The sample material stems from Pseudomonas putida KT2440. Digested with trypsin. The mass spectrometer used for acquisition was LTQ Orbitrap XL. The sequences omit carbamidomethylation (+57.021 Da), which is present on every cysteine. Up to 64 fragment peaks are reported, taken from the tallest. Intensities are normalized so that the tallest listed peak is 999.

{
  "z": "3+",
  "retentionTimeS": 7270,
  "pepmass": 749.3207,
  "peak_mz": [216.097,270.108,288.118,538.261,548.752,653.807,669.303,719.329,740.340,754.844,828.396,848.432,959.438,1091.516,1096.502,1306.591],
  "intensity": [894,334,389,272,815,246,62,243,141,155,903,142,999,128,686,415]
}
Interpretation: TNMDEFAMGSANESSHYGAVK
Reliability: fairly high
Modified residues: none | Molecular formula: C93H140N26O35S2 | Calculated mass: 2244.9416 Da | Source protein: Glutamyl-tRNA(Gln) amidotransferase subunit A (gatA, Q88PB9) | Location: 119-139 | Observed mass: 2244.940 Da | Order not shown by the fragments: T1-N2, M3-F6, G9-A11, N12-E13, S14-K21
Fragment matches: y_8 at 848.432 | y_10 at 1091.516 | y_13 at 1306.591 | y_13(2+) at 653.807 | y_14(2+) at 719.329 | y_15(2+) at 754.844 | b_2 at 216.097